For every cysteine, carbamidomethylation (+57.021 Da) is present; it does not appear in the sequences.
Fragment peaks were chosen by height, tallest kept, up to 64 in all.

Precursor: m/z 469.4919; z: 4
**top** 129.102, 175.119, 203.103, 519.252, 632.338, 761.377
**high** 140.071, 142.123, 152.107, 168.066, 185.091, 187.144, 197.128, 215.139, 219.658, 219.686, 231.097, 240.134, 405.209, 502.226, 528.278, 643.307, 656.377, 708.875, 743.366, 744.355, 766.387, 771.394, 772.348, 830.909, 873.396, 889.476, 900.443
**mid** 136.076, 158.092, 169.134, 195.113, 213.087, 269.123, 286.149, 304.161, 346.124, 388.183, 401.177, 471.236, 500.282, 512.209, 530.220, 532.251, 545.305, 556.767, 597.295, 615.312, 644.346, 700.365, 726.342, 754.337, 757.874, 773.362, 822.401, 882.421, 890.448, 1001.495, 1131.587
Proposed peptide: LTEDERIEKELNTER 0.99
Mods: none
Chemical formula: C77H131N23O31
Calculated monoisotopic mass: 1873.9381 Da
Error: +0.2 ppm
Share of listed intensity explained: 63%
Bonds covered: 11 of 14
Measured neutral mass: 1873.938 Da
Assignments:
- 519.252: y4
- 632.338: y5
- 175.119: y1
- 203.103: internal-TE-CO
- 761.377: y6
- 187.144: a2
- 405.209: y3
- 766.387: y12(2+)
- 708.875: y11(2+)
- 502.226: y4-NH3
- 215.139: b2
- 231.097: internal-TE
- 197.128: b2-H2O
- 889.476: y7
- 743.366: y6-H2O
- 528.278: internal-ERIE
- 744.355: b6
- 830.909: y13(2+)
- 213.087: internal-TE-H2O
- 530.220: internal-EDER
- 286.149: y2-H2O
- 304.161: y2
- 1001.495: y8-NH3
- 726.342: b6-H2O
- 757.874: y12-NH3(2+)
- 615.312: y5-NH3
- 346.124: internal-TED
- 158.092: y1-NH3
- 1131.587: y9
- 388.183: y3-NH3
- 700.365: y11-NH3(2+)
- 822.401: y13-NH3(2+)
- 401.177: internal-DER

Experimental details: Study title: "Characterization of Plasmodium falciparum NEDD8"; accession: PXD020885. Species sampled: Saccharomyces cerevisiae. The sample: strain: BY4741; material: anti-HA immunoprecipitate of cell lysate; genotype: rub1 deletion expressing HA-tagged yeast Rub1; treatment: anti-HA immunoprecipitation; medium: YPD; extract: in-gel tryptic digest. Protease for the digest: trypsin. Tandem mass spectra were obtained on Q Exactive HF by means of HCD fragmentation.